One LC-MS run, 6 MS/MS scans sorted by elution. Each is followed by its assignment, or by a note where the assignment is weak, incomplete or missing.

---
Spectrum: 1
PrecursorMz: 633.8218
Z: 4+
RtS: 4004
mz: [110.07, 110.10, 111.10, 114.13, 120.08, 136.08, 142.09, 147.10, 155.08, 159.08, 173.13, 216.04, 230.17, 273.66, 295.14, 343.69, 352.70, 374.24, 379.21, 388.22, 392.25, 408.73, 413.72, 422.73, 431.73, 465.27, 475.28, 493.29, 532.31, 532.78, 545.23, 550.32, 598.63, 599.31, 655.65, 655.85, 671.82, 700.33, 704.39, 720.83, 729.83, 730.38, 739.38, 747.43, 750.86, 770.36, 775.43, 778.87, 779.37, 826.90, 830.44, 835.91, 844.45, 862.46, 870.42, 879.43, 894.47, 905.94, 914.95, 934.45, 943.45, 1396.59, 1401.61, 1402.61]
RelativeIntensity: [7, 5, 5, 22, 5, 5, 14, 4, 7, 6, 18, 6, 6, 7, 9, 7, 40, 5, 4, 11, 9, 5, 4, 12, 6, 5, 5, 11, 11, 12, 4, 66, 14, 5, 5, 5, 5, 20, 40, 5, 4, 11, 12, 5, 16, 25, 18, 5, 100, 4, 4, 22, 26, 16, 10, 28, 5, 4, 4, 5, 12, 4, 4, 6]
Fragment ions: 532.78 -> y5^2 | 671.82 -> y7^2 +YD | 700.33 -> y8^2 +G | 750.86 -> y9^2 +T | 779.37 -> y10^2 +G | 835.91 -> y11^2 +L | 879.43 -> y12^2 +S | 914.95 -> y13^2 +A | 943.45 -> y14^2 +G | 392.25 -> b1 +[TMTpro]-S | 493.29 -> b2 +T | 550.32 -> b3 +G | 704.39 -> b5 +PG | 775.43 -> b6 +A | 862.46 -> b7 +S | 770.36 -> y10-H2O^2 | 826.90 -> y11-H2O^2 | 870.42 -> y12-H2O^2 | 905.94 -> y13-H2O^2 | 934.45 -> y14-H2O^2 | 475.28 -> b2-H2O | 532.31 -> b3-H2O | 844.45 -> b7-H2O | 747.43 -> a6 | 155.08 -> internal GP | 159.08 -> internal TG | 136.08 -> imm(Y) | 216.04 -> imm(Y(ph))
Best hit: [TMTpro]-STGPGASLGTGYDRK[TMTpro]DY[Phospho]V (prob. 95%)
Chemical formula: C95[13C]14H173N24[15N]4O38P | Species: Homo sapiens

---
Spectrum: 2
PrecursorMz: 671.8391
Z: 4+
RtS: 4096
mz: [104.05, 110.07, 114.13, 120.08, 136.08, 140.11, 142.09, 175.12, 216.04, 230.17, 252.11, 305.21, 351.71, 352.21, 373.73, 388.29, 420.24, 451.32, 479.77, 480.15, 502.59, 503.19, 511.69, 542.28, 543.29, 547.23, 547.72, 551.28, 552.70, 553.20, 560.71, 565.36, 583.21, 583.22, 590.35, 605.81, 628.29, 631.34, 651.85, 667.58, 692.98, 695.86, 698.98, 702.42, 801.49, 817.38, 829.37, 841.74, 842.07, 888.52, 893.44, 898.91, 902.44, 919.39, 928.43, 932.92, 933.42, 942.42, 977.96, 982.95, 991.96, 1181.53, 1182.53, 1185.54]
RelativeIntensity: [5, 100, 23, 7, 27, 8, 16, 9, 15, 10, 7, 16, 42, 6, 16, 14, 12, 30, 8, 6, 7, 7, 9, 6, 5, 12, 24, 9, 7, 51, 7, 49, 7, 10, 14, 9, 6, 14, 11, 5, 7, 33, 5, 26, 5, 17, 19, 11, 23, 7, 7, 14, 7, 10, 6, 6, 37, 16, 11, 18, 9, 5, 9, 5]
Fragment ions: 451.32 -> y1 +K[TMTpro] | 565.36 -> y2 +N | 702.42 -> y3 +H | 351.71 -> y3^2 | 801.49 -> y4 +V | 888.52 -> y5 +S | 420.24 -> b1 +[TMTpro]-D | 551.28 -> b2 +M | 829.37 -> b4 +YD | 631.34 -> b5^2 +K[TMTpro] | 695.86 -> b6^2 +E | 817.38 -> b7^2 +Y[Phospho] | 898.91 -> b8^2 +Y | 942.42 -> b9^2 +S | 991.96 -> b10^2 +V | 933.42 -> b9-H2O^2 | 982.95 -> b10-H2O^2 | 667.58 -> parent-NH3^4 | 252.11 -> internal HN | 104.05 -> imm(M) | 110.07 -> imm(H) | 136.08 -> imm(Y) | 216.04 -> imm(Y(ph)) | 305.21 -> whole tag
Best hit: [TMTpro]-DMYDK[TMTpro]EY[Phospho]YSVHNK[TMTpro] (prob. 90%); else [TMTpro]-DMYDK[TMTpro]EYY[Phospho]SVHNK[TMTpro] (prob. 10%)
The peaks do not settle the modification site.
Chemical formula: C99[13C]21H182N21[15N]6O37PS | Species: Homo sapiens

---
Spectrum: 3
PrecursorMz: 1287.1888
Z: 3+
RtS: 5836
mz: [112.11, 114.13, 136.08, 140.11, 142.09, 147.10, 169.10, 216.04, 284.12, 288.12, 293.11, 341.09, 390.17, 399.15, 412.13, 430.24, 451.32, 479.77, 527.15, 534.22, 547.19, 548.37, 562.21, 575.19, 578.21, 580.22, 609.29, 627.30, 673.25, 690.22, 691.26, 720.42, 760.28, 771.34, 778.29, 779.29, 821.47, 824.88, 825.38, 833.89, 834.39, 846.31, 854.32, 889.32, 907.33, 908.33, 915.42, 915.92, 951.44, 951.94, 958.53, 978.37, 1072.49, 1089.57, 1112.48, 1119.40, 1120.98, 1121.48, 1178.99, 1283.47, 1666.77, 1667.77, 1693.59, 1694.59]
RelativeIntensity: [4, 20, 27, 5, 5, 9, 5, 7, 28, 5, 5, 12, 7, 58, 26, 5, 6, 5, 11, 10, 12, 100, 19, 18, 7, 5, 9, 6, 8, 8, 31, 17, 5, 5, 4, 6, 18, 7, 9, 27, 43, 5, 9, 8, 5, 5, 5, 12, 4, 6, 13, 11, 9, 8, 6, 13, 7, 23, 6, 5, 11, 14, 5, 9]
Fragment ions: 451.32 -> y1 +K[TMTpro] | 548.37 -> y2 +P | 720.42 -> y4 +GD | 821.47 -> y5 +T | 958.53 -> y6 +H | 479.77 -> y6^2 | 1089.57 -> y7 +M | 1666.77 -> y12 | 833.89 -> y12^2 | 915.42 -> y13^2 +Y | 1120.98 -> y16^2 +PY[Phospho]A | 293.11 -> b2 +[Acetyl]-SY | 390.17 -> b3 +P | 691.26 -> b6 +ADD | 854.32 -> b7 +Y | 824.88 -> y12-H2O^2 | 673.25 -> b6-H2O | 284.12 -> internal PAD | 288.12 -> internal SEA | 399.15 -> internal PADD | 412.13 -> internal PY[Phospho]A | 527.15 -> internal DPY[Phospho]A | 547.19 -> internal YDMH | 562.21 -> internal PADDY | 575.19 -> internal PY[Phospho]AY | 578.21 -> internal PSDYD | 136.08 -> imm(Y) | 216.04 -> imm(Y(ph)) | 825.38 -> y12-H2O^2 iso1 | 834.39 -> y12^2 iso1 | 1667.77 -> y12 iso1
Best hit: [Acetyl]-SYPADDYESEAAYDPY[Phospho]AYPSDYDMHTGDPK[TMTpro] (prob. 80%); else [Acetyl]-SYPADDYESEAAYDPYAY[Phospho]PSDYDMHTGDPK[TMTpro] (prob. 5%)
The peaks do not settle the modification site.
Species: Homo sapiens

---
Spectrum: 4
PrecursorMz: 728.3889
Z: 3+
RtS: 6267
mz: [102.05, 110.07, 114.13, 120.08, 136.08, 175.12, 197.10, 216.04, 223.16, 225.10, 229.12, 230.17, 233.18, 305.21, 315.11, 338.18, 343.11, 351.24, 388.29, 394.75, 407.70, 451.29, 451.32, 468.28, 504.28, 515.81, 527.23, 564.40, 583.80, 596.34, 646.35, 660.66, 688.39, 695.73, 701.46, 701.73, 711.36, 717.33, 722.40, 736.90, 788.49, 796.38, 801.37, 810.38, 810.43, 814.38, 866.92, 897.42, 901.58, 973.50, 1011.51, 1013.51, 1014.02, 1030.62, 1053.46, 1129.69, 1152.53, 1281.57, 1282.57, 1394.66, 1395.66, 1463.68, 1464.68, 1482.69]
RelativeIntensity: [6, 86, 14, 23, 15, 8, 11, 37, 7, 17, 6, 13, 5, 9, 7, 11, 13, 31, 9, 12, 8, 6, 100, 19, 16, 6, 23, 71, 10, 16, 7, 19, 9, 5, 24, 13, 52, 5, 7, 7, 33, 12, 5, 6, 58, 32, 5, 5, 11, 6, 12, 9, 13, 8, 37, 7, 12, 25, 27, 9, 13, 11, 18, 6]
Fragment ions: 451.32 -> y1 +K[TMTpro] | 564.40 -> y2 +I | 701.46 -> y3 +H | 351.24 -> y3^2 | 788.49 -> y4 +S | 394.75 -> y4^2 | 901.58 -> y5 +L | 451.29 -> y5^2 | 1030.62 -> y6 +E | 515.81 -> y6^2 | 1129.69 -> y7 +V | 468.28 -> b1 +[TMTpro]-Y | 596.34 -> b2 +Q | 711.36 -> b3 +D | 810.43 -> b4 +V | 1053.46 -> b5 +Y[Phospho] | 1152.53 -> b6 +V | 1281.57 -> b7 +E | 1394.66 -> b8 +L | 1463.68 -> b9-H2O | 197.10 -> internal SH-CO | 225.10 -> internal SH | 229.12 -> internal VE | 315.11 -> internal VY[Phospho]-CO | 338.18 -> internal LSH | 343.11 -> internal VY[Phospho] | 102.05 -> imm(E) | 110.07 -> imm(H) | 136.08 -> imm(Y) | 216.04 -> imm(Y(ph)) | 305.21 -> whole tag | 1282.57 -> b7 iso1 | 1395.66 -> b8 iso1 | 1464.68 -> b9-H2O iso1
Best hit: [TMTpro]-YQDVY[Phospho]VELSHIK[TMTpro] with an M+1 precursor (prob. 90%)
Chemical formula: C85[13C]14H155N18[15N]4O30P

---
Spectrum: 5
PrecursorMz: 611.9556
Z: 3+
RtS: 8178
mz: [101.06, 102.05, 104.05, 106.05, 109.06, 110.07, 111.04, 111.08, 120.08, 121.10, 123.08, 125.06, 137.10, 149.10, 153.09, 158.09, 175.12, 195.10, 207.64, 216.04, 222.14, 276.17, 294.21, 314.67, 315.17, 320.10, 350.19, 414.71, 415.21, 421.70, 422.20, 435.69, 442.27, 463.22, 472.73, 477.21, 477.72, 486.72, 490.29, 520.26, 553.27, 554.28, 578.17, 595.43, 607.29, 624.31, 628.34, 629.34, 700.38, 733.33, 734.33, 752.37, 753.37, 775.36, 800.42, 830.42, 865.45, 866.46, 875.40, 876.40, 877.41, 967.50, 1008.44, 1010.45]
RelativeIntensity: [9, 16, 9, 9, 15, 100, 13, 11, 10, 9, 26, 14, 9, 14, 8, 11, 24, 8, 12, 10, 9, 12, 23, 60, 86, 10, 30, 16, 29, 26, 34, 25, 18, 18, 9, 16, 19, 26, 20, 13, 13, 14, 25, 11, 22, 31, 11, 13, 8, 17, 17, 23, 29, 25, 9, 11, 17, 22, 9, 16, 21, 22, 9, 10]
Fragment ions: 175.12 -> y1 +R | 276.17 -> y2 +T | 875.40 -> y7 | 442.27 -> b1 +[TMTpro]-H | 628.34 -> b3 +AD | 314.67 -> b3^2 | 350.19 -> b4^2 +A | 414.71 -> b5^2 +E | 158.09 -> y1-NH3 | 102.05 -> imm(E) | 104.05 -> imm(M) | 110.07 -> imm(H) | 216.04 -> imm(Y(ph))
Best hit: [TMTpro]-HADAEMTGY[Phospho]VVTR (prob. 98%)
Chemical formula: C69[13C]7H122N19[15N]2O27PS | Species: Homo sapiens

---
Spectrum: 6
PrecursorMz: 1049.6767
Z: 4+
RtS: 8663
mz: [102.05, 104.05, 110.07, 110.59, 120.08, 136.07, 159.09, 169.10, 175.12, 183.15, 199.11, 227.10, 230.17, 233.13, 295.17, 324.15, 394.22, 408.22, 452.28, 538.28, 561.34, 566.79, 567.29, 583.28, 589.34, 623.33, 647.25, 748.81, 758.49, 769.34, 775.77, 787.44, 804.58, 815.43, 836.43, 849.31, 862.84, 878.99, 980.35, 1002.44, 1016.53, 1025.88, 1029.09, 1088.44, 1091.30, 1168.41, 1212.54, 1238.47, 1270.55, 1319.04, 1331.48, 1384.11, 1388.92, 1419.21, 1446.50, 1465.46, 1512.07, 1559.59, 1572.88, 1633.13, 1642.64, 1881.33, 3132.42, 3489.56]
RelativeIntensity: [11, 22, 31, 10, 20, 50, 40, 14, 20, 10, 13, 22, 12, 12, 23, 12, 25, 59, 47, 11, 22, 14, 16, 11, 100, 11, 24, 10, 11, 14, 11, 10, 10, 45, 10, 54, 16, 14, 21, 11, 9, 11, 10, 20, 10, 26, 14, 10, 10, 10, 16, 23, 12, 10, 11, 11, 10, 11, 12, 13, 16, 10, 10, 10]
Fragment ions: 175.12 -> y1 +R | 647.25 -> y5 | 849.31 -> y7 +SD | 980.35 -> y8 +M | 1168.41 -> y10 +GM | 1331.48 -> y11 +Y | 1446.50 -> y12 +D | 1559.59 -> y13 +L | 452.28 -> b1 +[TMTpro]-F | 589.34 -> b2 +H | 295.17 -> b2^2 | 815.43 -> b4 +PE | 408.22 -> b4^2 | 538.28 -> b6^2 +PY | 566.79 -> b7^2 +G | 623.33 -> b8^2 +L | 1319.04 -> b19^2 | 1029.09 -> b23^3 | 1512.07 -> y26-H3PO4^2 | 1212.54 -> b18-H3PO4^2 | 1384.11 -> b21-H3PO4^2 | 561.34 -> a2 | 787.44 -> a4 | 199.11 -> internal PE-CO | 227.10 -> internal PE | 324.15 -> internal PEP | 102.05 -> imm(E) | 104.05 -> imm(M) | 110.07 -> imm(H) | 120.08 -> imm(F) | 136.07 -> imm(Y) | 567.29 -> b7^2 iso1
Best hit: [TMTpro]-FHPEPYGLEDDQRS[Phospho]MGYDDLDYGMMSDY[Phospho]GTAR (prob. 95%)
Chemical formula: C168[13C]7H254N42[15N]2O66P2S3 | Species: Homo sapiens

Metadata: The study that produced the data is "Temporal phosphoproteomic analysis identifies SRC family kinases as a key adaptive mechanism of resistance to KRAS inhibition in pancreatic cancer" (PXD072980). Sample organism: Homo sapiens. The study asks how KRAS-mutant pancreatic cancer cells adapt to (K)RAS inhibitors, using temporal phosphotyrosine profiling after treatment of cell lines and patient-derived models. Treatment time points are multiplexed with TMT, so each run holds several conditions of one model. Tryptic peptides TMT-labelled and pooled; phosphotyrosine immunoprecipitation (4G10, PT66) then Fe-NTA cleanup; C18 capillary nanoLC, DDA on Orbitrap Exploris 480; crude total peptides run on Q Exactive Plus for channel normalisation. Recorded for this sample: strain: Panc 04.03; material: pancreatic cancer cells. The digestion used trypsin. Instrument: Orbitrap Exploris 480 (fragmentation by HCD).